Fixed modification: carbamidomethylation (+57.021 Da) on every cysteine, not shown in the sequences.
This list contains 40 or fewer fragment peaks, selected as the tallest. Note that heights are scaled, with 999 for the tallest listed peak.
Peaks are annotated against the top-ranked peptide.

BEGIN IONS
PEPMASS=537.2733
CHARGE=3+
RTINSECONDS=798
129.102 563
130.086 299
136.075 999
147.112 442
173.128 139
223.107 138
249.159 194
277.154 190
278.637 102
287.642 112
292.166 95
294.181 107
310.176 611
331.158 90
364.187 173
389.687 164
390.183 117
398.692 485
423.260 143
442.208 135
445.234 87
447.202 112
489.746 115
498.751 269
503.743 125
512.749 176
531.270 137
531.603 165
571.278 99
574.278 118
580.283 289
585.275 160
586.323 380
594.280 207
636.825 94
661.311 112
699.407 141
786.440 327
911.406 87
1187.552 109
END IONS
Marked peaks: y1 147.112, y2 310.176, y3 423.260, y4 586.323, y5 699.407, y6 786.440, b3 445.234, b4 574.278, b4++ 287.642, b5 661.311, b5++ 331.158, b7 911.406, b8++ 512.749, b9 1187.552, b9++ 594.280, y1-H2O 129.102, y1-NH3 130.086, y2-H2O 292.166, b4-H2O++ 278.637, b7-H2O++ 447.202, b8-H2O++ 503.743, b9-H2O++ 585.275, precursor-H2O+++ 531.270, precursor-NH3+++ 531.603, internal IY-CO 249.159, internal IY 277.154, internal YSI 364.187, imm Y 136.075
Likeliest peptide: CRKESYSIYIYK
Posterior probability: 0.99
Molecular formula: C73H112N18O21S
Calculated mass: 1608.7970 Da
Precursor mass error: +0.7 ppm
Intensity explained: 75%
Protein's organism: Mus musculus

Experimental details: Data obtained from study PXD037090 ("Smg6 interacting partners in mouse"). Derived from Mus musculus. Recorded for this sample: material: chromatoid body from testis; genotype: Smg6 germ-cell conditional knockout (Ngn3-Cre); extract: DDX4 immunoprecipitation (chromatoid body isolation). Digestion was done with trypsin. MS2 spectra: HCD, acquired on LTQ Orbitrap Elite.